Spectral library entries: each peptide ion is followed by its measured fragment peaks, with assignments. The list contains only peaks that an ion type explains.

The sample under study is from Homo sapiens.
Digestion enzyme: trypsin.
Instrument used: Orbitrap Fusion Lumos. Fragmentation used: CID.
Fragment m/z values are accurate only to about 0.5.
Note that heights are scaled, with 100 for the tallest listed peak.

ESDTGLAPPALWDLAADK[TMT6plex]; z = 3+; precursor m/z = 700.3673
376.25  11 <y1>
377.19  2 <y1+i>
491.31  20 <y2>
492.32  2 <y2+i>
524.30  3 <y7(2+)>
562.33  23 <y3>
563.33  3 <y3+i>
585.17  3 <b6-H2O>
603.25  9 <b6>
633.37  9 <y4>
634.48  2 <y4+i>
664.86  4 <y10(2+)>
674.26  47 <b7>
675.32  8 <b7+i>
713.53  100 <y11(2+)>
733.86  9 <b14(2+)>
746.48  3 <y5>
748.97  17 <y12(2+)>
760.41  2 <b15-H2O(2+)>
769.52  20 <b15(2+)>
805.02  15 <b16(2+)>
1052.53  3 <b11>
1353.65  2 <b13>
Est. probability: 99%

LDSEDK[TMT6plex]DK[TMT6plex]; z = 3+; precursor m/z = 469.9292
229.04  12 <b2>
316.16  2 <b3>
376.26  11 <y1>
377.24  2 <y1+i>
393.88  22 <y6(3+)>
424.79  19 <y3(2+)>
445.10  3 <b4>
450.18  9 <b6-H2O(2+)>
459.31  12 <b6(2+)>
463.96  56 <p-H2O(3+)>
482.35  34 <y4(2+)>
491.22  17 <y2>
492.15  3 <y2+i>
516.73  8 <b7(2+)>
546.88  13 <y5(2+)>
560.08  2 <b5>
590.43  100 <y6(2+)>
647.90  25 <y7(2+)>
Est. probability: 99%

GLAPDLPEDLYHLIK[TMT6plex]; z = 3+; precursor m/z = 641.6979
561.59  100 <y12(3+)>
567.26  3 <b6>
568.24  1 <b6+i>
585.27  35 <y13(3+)>
679.16  15 <y9(2+)>
793.40  2 <b8>
841.82  34 <y12(2+)>
877.44  3 <y13(2+)>
Est. probability: 99%